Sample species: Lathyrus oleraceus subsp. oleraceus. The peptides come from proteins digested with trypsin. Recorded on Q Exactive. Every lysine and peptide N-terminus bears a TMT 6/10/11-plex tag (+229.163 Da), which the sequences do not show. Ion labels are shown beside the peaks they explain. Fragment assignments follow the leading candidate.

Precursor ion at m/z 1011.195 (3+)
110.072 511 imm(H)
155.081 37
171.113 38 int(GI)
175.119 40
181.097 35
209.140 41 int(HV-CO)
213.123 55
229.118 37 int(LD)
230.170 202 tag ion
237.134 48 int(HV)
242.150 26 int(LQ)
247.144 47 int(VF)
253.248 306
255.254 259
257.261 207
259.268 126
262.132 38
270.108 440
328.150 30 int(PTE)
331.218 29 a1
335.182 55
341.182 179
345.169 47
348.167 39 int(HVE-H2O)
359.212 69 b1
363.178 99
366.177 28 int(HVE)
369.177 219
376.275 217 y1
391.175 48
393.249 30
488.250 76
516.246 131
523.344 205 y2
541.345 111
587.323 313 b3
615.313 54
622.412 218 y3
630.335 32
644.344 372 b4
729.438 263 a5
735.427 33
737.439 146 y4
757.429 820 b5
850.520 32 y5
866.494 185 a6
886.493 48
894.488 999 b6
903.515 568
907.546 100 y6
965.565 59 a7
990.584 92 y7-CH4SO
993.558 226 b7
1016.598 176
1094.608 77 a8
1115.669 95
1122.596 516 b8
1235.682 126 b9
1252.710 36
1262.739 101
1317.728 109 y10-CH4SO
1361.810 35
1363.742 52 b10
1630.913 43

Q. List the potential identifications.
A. ELDGIHVELQATDPTEM(ox)GLDVFK [high]

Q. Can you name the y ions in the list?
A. y1, y2, y3, y4, y5 and y6.